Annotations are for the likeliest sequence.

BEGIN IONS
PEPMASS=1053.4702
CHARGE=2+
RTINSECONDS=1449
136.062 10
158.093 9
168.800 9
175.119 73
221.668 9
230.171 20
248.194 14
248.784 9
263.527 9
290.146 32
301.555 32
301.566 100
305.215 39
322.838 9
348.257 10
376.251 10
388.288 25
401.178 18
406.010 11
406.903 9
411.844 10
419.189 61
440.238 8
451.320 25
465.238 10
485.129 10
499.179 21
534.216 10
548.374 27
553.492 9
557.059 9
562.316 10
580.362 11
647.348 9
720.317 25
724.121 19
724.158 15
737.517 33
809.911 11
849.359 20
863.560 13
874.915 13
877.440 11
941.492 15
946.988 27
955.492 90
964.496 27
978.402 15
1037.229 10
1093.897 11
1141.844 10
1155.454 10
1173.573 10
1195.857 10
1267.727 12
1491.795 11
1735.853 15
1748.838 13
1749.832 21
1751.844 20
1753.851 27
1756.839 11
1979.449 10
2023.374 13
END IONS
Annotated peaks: y1-NH3 = 158.093, y1 = 175.119, y2 = 290.146, whole tag = 305.215, y3-H2O = 401.178, y3 = 419.189, y4 = 534.216, y6 = 720.317, b1 = 737.517, y7 = 849.359, b3-H3PO4 = 863.560, y8 = 978.402
Top candidate: (tmtpro)-K(tmtpro)GS(ph)S(ph)EESVDEDR - confident
Modified residues: a TMTpro tag on the N-terminus, a TMTpro tag on K1, phosphorylation on S3 and phosphorylation on S4
Molecular formula: C67[13C]14H136N18[15N]4O38P2
Theoretical neutral mass: 2104.9212 Da
Error: +2.2 ppm
Explained intensity: 28%
Species: Mus musculus

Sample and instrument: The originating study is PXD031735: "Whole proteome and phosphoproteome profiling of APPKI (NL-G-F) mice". Species of origin: Mus musculus. Sample conditions: material: brain. Digestion: trypsin. Fragmentation: HCD; instrument: Q Exactive HF.